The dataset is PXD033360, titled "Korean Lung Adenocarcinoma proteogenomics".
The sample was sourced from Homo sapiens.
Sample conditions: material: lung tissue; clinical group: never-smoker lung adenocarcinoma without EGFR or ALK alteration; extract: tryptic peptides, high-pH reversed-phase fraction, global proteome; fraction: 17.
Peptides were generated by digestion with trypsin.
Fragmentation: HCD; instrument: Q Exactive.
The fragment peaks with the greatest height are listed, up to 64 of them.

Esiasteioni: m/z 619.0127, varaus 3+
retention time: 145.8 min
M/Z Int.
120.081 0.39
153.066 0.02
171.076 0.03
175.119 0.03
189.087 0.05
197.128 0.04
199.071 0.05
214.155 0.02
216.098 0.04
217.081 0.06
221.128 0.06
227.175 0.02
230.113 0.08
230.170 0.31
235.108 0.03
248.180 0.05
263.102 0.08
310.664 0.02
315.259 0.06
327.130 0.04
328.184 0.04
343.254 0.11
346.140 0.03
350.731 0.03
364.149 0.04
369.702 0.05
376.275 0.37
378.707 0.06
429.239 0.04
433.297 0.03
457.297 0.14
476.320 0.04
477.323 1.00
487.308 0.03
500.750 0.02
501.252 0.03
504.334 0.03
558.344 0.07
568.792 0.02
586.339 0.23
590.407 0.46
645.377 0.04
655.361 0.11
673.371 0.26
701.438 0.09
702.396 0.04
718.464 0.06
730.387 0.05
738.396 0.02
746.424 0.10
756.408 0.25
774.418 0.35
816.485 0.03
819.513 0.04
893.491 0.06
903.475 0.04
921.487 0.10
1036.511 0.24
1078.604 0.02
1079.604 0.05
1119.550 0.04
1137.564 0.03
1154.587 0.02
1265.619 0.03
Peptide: [+229.1629]-LNESTFDTQITK[+229.1629]
Reliability: 0.99
Chemical formula: C76[13C]8H137N17[15N]2O27 | Share of listed intensity explained: 85% | Organism: Homo sapiens
Labelled peaks: 120.081 Imm-F, 171.076 int ST-18, 189.087 int ST, 199.071 int ES-18, 217.081 int ES, 230.113 int TQ, 230.170 intact tag, 235.108 int FD-28, 263.102 int FD, 315.259 a1, 343.254 b1, 346.140 int TFD-18, 350.731 y4-18^2+, 364.149 int TFD, 376.275 y1, 457.297 b2, 477.323 y2, 558.344 a3, 586.339 b3, 590.407 y3, 645.377 a4, 655.361 b4-18, 673.371 b4, 701.438 y4-17, 718.464 y4, 746.424 a5, 756.408 b5-18, 774.418 b5, 819.513 y5, 893.491 a6, 903.475 b6-18, 921.487 b6, 1036.511 b7, 1119.550 b8-18, 1137.564 b8, 1265.619 b9